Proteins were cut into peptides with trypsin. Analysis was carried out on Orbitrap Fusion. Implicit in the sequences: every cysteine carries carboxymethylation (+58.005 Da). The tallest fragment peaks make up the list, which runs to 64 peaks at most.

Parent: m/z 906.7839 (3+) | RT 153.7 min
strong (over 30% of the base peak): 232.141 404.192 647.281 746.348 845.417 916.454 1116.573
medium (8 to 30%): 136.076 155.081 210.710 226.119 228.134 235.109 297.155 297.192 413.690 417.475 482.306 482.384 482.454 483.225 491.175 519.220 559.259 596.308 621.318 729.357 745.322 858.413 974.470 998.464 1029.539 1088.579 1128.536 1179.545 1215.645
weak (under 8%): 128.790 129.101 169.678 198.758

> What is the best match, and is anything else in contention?
DFPGAAGEISAYGPGLVSIAVVQDGDGR (confidence 99%)

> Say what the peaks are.
916.454: y9; 1116.573: y11; 845.417: y8; 746.348: y7; 647.281: y6; 232.141: y2; 404.192: y4; 519.220: y5; 1029.539: y10; 1215.645: y12; 235.109: a2; 858.413: b9; 136.076: Y immonium; 1179.545: b12; 745.322: b8; 155.081: internal PG; 998.464: b11-H2O; 559.259: b6; 483.225: internal PGAAGE; 226.119: internal PGA; 228.134: internal VQ

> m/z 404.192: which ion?
Peak m/z 404.192 -> y4: the last 4 residues (GDGR), charge 1+.

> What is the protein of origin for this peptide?
Band 4.1-like protein 2 (EPB41L2, O43491), residues 566 to 593.

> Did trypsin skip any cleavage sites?
Zero.

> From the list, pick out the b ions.
b6, b8, b9 and b12.